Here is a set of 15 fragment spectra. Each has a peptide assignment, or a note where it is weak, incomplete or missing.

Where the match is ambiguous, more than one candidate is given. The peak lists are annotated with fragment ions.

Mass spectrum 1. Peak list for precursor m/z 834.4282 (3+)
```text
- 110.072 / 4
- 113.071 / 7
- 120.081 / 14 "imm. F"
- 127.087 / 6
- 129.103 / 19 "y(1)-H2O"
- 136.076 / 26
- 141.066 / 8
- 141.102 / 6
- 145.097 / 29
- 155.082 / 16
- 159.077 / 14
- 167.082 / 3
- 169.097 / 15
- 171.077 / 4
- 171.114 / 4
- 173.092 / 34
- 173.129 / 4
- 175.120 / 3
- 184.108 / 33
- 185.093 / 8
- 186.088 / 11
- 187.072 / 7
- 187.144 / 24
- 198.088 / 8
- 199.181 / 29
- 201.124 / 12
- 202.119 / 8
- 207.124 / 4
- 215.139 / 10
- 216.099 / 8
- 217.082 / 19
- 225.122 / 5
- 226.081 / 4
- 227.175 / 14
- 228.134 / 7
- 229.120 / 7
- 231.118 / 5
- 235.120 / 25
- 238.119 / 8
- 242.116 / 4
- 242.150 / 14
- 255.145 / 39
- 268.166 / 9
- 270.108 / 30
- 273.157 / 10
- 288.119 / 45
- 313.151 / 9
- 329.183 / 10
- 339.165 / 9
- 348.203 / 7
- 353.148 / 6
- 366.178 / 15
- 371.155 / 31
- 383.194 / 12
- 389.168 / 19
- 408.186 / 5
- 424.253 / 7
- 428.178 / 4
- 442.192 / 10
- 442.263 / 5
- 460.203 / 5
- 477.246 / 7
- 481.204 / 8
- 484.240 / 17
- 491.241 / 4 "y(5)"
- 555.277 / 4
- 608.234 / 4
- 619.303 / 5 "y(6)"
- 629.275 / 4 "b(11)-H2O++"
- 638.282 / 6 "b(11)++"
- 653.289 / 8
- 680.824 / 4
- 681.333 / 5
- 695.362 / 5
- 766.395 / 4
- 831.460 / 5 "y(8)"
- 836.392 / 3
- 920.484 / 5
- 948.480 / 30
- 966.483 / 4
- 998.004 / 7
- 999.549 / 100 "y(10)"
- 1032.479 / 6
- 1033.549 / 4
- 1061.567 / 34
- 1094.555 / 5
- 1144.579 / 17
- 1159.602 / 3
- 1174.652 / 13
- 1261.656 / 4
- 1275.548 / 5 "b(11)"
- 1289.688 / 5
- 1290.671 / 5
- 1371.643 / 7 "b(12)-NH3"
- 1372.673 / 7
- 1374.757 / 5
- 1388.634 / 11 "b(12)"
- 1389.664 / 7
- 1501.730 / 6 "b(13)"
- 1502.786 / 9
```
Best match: QADELRFNEDGLIPAIVQDAASK via the M+1 peak
ID confidence: tentative, 45%

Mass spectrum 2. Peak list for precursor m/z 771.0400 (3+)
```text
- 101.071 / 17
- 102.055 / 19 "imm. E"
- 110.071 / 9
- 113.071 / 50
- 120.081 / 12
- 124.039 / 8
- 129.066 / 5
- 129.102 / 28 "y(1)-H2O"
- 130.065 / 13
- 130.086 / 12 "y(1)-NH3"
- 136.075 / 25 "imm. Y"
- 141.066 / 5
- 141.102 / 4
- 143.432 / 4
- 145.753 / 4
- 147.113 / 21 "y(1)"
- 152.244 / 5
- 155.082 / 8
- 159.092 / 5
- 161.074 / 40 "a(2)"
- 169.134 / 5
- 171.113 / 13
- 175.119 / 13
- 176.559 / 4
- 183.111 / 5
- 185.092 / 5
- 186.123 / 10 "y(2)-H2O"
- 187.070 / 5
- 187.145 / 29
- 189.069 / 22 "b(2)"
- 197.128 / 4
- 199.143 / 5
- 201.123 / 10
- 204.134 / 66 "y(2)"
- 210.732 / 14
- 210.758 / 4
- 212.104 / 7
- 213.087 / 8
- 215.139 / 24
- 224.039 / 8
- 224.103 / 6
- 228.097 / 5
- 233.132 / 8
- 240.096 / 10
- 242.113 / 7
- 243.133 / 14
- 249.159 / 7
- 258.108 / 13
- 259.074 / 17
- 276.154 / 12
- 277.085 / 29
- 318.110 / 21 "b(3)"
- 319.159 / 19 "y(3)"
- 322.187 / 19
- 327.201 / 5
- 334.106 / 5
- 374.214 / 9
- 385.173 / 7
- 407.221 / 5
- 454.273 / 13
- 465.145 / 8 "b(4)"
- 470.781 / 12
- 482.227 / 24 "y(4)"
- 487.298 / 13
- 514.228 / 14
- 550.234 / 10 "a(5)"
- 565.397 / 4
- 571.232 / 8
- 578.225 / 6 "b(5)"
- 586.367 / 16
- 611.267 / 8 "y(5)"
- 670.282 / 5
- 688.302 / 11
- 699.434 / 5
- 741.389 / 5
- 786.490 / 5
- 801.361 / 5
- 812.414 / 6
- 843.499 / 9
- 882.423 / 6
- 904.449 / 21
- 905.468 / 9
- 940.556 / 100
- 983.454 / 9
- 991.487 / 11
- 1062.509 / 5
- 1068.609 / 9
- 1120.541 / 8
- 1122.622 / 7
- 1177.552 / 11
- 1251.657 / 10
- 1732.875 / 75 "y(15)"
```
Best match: GMEM[Oxidation]LPSLRPTEVEIEYDGK via the M+1 peak
ID confidence: fairly confident, 85%
Elemental formula: C99H160N24O35S2 | Theoretical neutral mass: 2309.0919 Da | Backbone bonds with an ion: 9 of 19 | Protein: Diacylglycerol kinase (dagK, O31502) | Position in protein: 166-185 | Residues the ladder does not order: G1-M2, P6-I15

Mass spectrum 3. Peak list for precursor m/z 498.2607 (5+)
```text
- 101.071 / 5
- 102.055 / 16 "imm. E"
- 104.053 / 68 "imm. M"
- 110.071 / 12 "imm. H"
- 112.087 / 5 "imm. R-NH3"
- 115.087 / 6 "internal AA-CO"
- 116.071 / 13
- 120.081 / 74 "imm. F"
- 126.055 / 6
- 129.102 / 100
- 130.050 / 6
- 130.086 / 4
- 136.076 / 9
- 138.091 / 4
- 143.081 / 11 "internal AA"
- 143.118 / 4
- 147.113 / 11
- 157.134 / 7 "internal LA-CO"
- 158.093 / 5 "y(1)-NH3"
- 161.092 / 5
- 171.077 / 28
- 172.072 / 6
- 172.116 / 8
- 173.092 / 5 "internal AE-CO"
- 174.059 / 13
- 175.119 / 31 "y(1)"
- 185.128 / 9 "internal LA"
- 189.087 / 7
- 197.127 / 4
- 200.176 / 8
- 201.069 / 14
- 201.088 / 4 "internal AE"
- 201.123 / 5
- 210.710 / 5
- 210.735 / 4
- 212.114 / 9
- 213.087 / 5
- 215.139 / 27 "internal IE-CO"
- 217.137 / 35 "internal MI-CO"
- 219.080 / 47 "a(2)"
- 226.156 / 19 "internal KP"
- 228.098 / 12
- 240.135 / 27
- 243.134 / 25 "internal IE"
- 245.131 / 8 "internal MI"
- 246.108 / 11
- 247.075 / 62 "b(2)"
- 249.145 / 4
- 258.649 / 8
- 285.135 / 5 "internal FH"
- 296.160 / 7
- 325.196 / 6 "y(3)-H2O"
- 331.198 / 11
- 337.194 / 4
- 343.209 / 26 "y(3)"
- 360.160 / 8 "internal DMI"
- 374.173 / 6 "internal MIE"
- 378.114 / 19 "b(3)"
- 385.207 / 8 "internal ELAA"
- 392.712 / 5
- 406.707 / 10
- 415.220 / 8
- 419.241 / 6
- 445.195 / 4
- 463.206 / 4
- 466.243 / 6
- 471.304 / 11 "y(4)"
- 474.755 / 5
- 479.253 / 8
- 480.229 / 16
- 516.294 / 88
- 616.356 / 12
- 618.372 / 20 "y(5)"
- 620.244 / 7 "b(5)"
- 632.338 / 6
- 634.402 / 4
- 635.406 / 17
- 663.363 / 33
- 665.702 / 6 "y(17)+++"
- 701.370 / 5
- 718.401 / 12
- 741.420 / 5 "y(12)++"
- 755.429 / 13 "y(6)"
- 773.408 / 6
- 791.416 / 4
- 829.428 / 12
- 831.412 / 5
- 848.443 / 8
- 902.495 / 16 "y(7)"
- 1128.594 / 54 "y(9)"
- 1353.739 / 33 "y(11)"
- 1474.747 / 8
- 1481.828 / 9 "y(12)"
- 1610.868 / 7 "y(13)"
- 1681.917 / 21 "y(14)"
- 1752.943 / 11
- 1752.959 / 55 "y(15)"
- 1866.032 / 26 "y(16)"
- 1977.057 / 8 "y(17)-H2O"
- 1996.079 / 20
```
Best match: MDMIELAAEKPKPEFHFKPAR via the M+2 peak
ID confidence: confident, 99%
Elemental formula: C113H177N29O30S2 | Theoretical neutral mass: 2484.2658 Da | Backbone bonds with an ion: 16 of 20 | Protein: Uncharacterized ABC transporter ATP-binding protein YfmM (yfmM, O34512) | Position in protein: 299-319 | Residues the ladder does not order: M1-D2, P11-K12, P13-E14, P19-A20

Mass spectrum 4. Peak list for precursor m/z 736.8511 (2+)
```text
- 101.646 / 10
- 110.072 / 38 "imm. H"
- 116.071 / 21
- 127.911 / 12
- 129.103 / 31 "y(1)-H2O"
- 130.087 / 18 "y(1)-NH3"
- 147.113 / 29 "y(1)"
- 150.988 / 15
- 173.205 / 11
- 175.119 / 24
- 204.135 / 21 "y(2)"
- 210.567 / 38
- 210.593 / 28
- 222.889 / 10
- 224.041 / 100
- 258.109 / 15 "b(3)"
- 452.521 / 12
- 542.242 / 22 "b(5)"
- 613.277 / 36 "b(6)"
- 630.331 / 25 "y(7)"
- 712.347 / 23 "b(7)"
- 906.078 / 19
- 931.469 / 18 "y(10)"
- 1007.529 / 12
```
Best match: GGE[Methyl]FHAVMGPNGTGK
ID confidence: fairly confident, 85%
Elemental formula: C63H97N19O20S | Theoretical neutral mass: 1471.6878 Da | Backbone bonds with an ion: 7 of 14 | Protein: Vegetative protein 296 (sufC, P80866) | Position in protein: 30-44 | Residues the ladder does not order: G1-E3, F4-H5, G9-T13

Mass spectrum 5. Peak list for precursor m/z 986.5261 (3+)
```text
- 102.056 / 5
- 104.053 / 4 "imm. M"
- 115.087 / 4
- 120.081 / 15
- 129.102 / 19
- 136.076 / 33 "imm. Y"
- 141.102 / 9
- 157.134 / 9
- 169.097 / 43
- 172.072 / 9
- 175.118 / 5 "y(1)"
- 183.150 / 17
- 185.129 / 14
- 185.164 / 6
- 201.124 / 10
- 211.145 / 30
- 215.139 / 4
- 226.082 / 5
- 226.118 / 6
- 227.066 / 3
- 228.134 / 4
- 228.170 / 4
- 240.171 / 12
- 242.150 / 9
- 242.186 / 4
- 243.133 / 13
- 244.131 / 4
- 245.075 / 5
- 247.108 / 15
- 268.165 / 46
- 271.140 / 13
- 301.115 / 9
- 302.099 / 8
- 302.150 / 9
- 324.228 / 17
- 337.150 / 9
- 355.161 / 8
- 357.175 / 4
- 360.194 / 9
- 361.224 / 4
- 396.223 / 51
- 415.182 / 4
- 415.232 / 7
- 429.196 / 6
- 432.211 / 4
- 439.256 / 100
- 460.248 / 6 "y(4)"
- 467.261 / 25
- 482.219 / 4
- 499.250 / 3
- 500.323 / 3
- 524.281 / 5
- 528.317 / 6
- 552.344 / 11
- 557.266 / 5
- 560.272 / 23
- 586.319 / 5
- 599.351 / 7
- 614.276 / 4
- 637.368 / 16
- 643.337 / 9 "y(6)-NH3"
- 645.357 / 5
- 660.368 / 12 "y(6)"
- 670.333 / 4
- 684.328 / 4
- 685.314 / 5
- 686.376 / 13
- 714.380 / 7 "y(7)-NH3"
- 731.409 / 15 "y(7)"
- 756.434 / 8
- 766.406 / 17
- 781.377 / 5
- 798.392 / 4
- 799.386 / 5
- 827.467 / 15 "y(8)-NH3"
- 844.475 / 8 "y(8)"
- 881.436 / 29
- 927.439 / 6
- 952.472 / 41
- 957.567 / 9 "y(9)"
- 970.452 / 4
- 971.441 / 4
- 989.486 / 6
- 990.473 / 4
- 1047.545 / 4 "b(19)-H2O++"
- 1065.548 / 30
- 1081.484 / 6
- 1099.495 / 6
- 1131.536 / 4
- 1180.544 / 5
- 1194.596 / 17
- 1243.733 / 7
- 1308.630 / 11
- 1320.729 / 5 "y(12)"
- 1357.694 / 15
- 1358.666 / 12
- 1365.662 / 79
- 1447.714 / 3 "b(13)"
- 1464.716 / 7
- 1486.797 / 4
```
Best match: DRVQ[Deamidated]SILSMLTTTSTSYLLLASLDVAR via the M+2 peak
ID confidence: doubtful, 35%
Other candidates: DRVQSILSMLTTTSTSYLLLASLDVAR via the M+3 peak - doubtful, 25%

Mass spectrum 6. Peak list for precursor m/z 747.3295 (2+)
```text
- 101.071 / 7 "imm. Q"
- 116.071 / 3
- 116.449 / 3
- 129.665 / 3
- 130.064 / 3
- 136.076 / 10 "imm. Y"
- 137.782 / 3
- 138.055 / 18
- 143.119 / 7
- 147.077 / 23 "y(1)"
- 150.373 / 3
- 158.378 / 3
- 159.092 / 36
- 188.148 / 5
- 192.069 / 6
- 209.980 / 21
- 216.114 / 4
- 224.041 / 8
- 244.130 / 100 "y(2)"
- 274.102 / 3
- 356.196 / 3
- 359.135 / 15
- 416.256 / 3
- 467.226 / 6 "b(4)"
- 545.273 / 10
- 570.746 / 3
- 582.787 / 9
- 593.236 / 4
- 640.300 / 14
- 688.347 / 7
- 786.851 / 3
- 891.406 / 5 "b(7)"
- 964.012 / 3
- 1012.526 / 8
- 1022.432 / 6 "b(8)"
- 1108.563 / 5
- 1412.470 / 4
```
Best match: SLEHFYNMPMPQ
ID confidence: leaning, 75%

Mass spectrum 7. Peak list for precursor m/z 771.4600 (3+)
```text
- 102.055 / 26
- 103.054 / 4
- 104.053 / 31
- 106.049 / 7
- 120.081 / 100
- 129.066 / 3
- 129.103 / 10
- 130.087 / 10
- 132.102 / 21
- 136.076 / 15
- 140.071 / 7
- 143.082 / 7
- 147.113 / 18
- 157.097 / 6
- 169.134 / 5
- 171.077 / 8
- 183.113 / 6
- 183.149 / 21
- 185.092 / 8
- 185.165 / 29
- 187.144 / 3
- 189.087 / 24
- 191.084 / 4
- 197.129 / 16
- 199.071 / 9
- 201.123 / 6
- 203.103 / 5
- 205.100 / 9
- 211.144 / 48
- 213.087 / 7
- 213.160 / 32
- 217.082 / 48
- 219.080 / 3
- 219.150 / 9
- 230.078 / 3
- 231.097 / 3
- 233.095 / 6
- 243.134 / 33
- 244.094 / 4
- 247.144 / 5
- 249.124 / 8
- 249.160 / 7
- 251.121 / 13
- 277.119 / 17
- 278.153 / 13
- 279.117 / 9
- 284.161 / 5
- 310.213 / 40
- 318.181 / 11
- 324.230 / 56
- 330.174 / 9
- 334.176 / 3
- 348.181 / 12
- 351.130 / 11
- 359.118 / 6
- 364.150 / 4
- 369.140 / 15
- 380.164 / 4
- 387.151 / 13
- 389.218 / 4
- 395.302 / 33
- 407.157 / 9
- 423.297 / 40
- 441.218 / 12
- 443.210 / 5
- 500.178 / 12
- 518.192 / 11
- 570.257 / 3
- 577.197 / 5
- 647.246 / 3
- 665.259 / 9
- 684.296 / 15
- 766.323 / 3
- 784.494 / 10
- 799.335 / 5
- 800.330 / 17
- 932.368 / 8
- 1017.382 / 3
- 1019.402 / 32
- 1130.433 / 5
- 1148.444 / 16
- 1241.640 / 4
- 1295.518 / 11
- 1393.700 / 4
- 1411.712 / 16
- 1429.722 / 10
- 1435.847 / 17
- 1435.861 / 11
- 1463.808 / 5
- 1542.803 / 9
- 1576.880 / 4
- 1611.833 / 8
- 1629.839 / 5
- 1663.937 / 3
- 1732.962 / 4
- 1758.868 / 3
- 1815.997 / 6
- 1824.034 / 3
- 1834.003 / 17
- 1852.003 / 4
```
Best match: not identified

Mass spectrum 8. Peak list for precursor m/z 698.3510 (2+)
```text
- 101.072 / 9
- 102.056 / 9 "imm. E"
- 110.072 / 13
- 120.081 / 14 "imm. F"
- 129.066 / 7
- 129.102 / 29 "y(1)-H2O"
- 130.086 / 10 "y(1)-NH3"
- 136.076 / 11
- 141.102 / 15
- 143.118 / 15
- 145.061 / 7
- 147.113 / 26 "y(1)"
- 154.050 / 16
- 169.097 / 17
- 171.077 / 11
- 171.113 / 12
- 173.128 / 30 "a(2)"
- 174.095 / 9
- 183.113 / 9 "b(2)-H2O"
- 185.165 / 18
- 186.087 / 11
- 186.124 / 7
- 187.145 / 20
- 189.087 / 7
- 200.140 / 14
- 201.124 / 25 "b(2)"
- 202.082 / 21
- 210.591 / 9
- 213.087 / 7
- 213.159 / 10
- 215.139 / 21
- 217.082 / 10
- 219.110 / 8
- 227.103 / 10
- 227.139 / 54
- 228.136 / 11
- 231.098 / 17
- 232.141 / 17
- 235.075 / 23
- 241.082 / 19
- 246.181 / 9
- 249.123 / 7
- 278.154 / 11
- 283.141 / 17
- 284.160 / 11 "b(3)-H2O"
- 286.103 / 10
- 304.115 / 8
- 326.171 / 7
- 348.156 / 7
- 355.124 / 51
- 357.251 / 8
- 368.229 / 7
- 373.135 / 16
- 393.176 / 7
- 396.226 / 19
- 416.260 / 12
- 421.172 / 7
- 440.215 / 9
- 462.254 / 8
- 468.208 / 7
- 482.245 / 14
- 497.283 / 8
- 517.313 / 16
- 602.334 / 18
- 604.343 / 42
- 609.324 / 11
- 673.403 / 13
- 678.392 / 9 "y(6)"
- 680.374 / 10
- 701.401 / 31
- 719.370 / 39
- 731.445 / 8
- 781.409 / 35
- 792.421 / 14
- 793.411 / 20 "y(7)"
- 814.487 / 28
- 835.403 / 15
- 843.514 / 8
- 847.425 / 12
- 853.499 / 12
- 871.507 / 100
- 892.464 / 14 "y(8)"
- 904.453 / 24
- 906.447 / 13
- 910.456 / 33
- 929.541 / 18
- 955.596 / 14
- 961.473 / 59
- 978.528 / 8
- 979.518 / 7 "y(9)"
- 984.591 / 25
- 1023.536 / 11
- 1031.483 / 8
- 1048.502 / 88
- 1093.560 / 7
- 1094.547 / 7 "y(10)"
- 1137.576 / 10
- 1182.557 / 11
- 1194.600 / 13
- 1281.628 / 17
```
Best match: ISTDSVN[Deamidated]AEFALK
ID confidence: leaning, 75%
Other candidates: ISTDSVNAEFALK via the M+1 peak - doubtful, 15%
Protein: Phosphoenolpyruvate-protein phosphotransferase (ptsI, P08838) | Position in protein: 93-105

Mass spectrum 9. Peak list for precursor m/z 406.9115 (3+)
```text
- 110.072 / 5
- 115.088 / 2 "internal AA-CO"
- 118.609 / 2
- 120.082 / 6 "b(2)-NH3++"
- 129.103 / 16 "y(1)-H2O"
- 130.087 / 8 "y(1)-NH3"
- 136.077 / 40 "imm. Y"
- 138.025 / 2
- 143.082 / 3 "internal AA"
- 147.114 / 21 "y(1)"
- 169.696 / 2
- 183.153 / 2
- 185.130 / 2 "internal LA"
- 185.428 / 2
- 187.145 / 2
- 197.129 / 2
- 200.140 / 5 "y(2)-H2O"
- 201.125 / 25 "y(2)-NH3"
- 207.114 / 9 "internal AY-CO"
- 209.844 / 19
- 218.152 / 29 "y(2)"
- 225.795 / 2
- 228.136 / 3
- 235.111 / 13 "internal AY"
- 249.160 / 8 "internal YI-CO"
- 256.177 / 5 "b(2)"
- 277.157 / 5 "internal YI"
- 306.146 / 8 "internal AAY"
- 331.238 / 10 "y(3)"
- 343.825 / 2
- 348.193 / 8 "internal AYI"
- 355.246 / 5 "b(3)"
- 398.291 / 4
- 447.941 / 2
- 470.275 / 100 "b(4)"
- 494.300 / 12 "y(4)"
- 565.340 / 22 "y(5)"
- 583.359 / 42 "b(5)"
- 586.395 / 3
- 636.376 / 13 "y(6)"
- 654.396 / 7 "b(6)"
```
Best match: RVVDLAAYIAK
ID confidence: confident, 99%
Elemental formula: C56H95N15O15 | Theoretical neutral mass: 1217.7132 Da | Backbone bonds with an ion: 9 of 10 | Protein: Glyceraldehyde-3-phosphate dehydrogenase 1 (gapA, P09124) | Position in protein: 322-332 | Cleavage: one end was not made by the enzyme | Residues the ladder does not order: R1-V2

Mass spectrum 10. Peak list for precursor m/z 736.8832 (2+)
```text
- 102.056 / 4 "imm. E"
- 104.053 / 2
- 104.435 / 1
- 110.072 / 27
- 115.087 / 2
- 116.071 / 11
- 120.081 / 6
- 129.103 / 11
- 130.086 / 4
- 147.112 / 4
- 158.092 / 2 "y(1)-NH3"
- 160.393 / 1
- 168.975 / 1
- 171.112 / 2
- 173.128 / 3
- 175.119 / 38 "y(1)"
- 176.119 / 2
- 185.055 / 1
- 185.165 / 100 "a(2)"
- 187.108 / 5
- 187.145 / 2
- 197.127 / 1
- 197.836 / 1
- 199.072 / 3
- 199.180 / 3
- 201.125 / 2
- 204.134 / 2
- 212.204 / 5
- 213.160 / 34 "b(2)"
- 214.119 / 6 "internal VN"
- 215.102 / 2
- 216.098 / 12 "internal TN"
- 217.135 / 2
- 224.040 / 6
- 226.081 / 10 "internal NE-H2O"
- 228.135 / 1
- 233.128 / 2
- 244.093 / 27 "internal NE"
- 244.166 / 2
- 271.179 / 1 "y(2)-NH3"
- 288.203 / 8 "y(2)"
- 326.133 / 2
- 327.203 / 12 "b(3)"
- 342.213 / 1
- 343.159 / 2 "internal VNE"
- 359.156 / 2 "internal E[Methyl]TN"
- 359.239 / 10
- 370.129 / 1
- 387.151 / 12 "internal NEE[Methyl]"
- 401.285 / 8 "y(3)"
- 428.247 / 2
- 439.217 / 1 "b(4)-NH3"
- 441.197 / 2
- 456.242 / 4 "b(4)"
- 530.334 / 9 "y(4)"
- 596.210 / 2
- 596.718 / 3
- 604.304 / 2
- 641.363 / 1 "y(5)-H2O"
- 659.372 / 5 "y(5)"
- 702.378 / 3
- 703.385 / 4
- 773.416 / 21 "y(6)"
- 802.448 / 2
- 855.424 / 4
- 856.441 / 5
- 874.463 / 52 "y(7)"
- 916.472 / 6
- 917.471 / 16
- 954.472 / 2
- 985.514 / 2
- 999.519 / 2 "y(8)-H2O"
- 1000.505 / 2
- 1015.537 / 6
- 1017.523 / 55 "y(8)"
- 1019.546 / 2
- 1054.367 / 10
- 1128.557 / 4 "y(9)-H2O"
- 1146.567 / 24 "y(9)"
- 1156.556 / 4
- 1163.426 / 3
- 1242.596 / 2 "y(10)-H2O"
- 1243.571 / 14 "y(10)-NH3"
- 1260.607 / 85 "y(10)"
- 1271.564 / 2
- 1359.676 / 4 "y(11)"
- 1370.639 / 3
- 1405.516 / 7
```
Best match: IVNEE[Methyl]TNEELIR
ID confidence: fairly confident, 90%
Elemental formula: C62H105N17O24 | Theoretical neutral mass: 1471.7518 Da | Backbone bonds with an ion: 11 of 11 | Protein: General stress protein 16U (yceD, P80875) | Position in protein: 132-143 | Residues the ladder does not order: none

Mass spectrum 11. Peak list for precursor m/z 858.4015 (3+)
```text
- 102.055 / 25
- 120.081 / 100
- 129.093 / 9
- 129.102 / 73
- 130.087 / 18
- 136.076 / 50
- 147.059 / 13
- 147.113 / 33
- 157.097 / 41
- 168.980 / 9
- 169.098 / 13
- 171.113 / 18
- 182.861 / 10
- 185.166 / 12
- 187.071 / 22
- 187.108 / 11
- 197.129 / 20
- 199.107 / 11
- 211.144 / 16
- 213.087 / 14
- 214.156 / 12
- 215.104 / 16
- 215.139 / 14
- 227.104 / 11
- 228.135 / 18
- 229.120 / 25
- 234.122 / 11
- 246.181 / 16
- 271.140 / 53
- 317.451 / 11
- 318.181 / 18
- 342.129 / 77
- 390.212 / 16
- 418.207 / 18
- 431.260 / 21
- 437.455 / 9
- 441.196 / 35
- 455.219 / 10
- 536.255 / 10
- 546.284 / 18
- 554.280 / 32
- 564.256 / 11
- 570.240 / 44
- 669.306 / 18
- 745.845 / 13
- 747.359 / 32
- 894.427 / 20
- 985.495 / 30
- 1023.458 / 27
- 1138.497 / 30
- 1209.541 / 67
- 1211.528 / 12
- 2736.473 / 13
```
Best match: unassigned

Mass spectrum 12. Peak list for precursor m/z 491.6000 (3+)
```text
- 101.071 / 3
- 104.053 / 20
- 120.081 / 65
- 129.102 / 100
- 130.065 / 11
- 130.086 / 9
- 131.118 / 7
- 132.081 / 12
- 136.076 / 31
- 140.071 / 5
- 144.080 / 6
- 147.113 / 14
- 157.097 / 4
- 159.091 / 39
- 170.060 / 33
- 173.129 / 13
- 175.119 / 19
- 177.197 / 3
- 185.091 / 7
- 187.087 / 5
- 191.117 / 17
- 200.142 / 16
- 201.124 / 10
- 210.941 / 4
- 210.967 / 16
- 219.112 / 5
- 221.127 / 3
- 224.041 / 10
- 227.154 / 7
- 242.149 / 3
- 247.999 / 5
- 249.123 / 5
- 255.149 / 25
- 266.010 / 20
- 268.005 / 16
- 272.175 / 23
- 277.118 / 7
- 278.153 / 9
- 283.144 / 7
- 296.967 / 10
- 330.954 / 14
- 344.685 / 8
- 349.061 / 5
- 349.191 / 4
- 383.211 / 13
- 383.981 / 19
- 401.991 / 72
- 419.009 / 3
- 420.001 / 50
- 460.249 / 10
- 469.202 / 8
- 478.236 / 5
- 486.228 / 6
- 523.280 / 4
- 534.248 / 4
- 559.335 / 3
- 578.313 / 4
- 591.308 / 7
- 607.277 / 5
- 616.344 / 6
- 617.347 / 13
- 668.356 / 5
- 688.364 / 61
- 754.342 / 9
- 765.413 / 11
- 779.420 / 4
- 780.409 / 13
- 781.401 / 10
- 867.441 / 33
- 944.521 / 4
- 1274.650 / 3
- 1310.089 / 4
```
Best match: unidentified

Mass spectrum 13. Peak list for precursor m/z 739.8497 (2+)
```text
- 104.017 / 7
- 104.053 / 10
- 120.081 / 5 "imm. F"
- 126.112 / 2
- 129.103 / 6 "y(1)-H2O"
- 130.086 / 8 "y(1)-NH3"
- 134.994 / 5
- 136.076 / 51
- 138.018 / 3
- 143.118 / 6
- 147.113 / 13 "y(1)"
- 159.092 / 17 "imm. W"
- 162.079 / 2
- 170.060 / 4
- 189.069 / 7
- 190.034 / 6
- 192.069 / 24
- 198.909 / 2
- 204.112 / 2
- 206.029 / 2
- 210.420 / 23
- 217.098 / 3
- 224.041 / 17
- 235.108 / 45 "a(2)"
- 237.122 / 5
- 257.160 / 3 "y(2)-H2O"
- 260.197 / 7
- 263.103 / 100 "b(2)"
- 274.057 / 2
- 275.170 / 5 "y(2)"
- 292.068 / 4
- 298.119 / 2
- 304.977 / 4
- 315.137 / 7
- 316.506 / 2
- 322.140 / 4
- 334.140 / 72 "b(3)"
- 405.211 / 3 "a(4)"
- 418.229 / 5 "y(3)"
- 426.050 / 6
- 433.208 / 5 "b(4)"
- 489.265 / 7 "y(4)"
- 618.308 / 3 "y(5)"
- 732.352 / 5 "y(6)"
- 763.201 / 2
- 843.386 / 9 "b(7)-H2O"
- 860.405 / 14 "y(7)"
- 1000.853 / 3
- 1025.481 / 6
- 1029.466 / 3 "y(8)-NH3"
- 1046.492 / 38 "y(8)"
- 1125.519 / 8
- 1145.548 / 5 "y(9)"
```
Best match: DFAVWQNEAE[Methyl]QK
ID confidence: fairly confident, 90%
Elemental formula: C66H95N17O22 | Theoretical neutral mass: 1477.6838 Da | Backbone bonds with an ion: 10 of 11 | Protein: Surfactin synthase subunit 2 (srfAB, Q04747) | Position in protein: 2255-2266 | Residues the ladder does not order: D1-F2

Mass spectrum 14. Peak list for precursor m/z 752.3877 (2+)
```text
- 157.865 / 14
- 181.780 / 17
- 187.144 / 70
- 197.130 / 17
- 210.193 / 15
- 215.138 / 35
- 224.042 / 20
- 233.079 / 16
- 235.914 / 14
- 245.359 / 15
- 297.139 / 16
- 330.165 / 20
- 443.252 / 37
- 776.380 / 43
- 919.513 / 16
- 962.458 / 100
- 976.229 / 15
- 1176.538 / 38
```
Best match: no peptide assigned

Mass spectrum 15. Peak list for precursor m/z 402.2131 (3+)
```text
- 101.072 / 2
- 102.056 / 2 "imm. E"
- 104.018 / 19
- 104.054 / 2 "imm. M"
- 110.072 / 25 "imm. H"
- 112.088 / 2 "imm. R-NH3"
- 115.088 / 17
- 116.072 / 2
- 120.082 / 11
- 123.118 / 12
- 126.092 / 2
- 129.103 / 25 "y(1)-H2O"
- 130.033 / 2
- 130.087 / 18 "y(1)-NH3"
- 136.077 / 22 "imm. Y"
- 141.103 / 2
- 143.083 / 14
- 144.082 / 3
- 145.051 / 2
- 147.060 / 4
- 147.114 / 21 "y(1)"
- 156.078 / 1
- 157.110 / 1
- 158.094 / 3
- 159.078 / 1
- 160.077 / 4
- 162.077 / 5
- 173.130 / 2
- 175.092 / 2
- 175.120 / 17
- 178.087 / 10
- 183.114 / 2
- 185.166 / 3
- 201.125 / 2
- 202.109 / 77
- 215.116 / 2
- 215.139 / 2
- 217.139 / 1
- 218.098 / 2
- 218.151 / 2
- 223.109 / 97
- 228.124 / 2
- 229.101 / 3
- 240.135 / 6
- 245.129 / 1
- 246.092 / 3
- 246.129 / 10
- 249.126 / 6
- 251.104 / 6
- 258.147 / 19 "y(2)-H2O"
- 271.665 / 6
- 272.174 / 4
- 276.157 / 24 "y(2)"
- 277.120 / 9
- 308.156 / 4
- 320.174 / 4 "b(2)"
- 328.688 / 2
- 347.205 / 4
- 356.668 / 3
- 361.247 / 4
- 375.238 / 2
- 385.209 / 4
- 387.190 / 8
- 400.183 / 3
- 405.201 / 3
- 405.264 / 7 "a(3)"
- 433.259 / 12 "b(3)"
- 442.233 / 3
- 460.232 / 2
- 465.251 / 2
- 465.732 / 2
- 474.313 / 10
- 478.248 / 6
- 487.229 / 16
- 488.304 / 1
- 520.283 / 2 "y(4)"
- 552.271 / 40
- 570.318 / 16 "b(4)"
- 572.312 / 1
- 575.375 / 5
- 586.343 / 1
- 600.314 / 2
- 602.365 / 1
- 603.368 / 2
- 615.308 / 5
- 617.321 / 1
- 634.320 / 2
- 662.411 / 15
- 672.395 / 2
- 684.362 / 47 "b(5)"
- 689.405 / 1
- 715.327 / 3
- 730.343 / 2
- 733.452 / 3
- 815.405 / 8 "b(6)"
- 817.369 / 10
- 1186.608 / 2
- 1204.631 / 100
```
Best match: RYLHNMIEK via the M+1 peak
ID confidence: fairly confident, 90%
Elemental formula: C53H86N16O14S | Theoretical neutral mass: 1202.6230 Da | Backbone bonds with an ion: 7 of 8 | Protein: Uncharacterized oxidoreductase YvaG (yvaG, O32229) | Position in protein: 123-131 | Residues the ladder does not order: R1-Y2

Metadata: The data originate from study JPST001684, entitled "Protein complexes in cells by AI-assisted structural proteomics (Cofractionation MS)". The sample was sourced from Bacillus subtilis subsp. subtilis str. 168. Protein cleavage by trypsin. Recorded on Q Exactive.